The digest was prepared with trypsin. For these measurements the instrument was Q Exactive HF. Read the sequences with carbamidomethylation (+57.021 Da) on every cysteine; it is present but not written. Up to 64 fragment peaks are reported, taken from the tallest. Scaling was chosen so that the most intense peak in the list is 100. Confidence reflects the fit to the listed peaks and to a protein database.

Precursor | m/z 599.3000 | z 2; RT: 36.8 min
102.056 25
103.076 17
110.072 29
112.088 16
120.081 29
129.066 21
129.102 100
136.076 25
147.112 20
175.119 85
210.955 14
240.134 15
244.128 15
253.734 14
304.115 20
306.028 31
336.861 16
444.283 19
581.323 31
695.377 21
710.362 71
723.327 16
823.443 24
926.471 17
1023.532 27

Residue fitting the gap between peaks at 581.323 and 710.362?
Subtraction gives 129.039, which matches the residue mass of glutamate (E) (129.043).

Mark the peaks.
175.119 [y1 +R], 581.323 [y4 +FMK], 710.362 [y5 +E], 823.443 [y6 +L], 1023.532 [y8 +EA], 304.115 [b3 +SSE], 102.056 [Imm-E], 112.088 [Imm-R-NH3], 120.081 [Imm-F]

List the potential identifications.
SSEALEFMKR [0.99]

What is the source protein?
BSD domain-containing protein 1 (BSDC1, Q9NW68), residues 25 to 34.

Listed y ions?
y1, y4, y5, y6 and y8.